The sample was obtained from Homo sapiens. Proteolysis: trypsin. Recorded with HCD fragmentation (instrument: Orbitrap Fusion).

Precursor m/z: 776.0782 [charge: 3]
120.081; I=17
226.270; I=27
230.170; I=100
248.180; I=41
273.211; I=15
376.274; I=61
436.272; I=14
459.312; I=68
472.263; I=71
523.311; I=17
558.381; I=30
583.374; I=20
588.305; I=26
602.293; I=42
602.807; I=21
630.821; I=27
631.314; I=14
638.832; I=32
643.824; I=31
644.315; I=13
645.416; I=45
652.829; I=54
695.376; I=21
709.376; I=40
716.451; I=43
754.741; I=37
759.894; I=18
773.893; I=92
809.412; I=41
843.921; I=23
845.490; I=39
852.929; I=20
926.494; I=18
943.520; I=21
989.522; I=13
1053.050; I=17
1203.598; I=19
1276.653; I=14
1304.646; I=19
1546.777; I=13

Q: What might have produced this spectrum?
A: [TMT6plex]-TIRPMDMETIEASVM[Oxidation]K[TMT6plex]
Confidence: 0.99
Lower-ranked matches: none in contention

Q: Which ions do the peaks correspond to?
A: whole tag = 230.170, b11 2+ = 773.893, b6 2+ = 472.263, y2-CH4SO = 459.312, y1 = 376.274, b9 2+ = 652.829, y4-CH4SO = 645.416, y5-CH4SO = 716.451, b12 2+ = 809.412, b10 2+ = 709.376, y6-CH4SO = 845.490, p-CH4SO 3+ = 754.741, b9-H2O 2+ = 643.824, y3-CH4SO = 558.381, b13-H2O 2+ = 843.921, b6 = 943.520, b3-NH3 = 583.374, b13 2+ = 852.929, b9 = 1304.646, b8 = 1203.598, b6-NH3 = 926.494, y2 = 523.311, a9 = 1276.653, b9-NH3 2+ = 644.315, b11 = 1546.777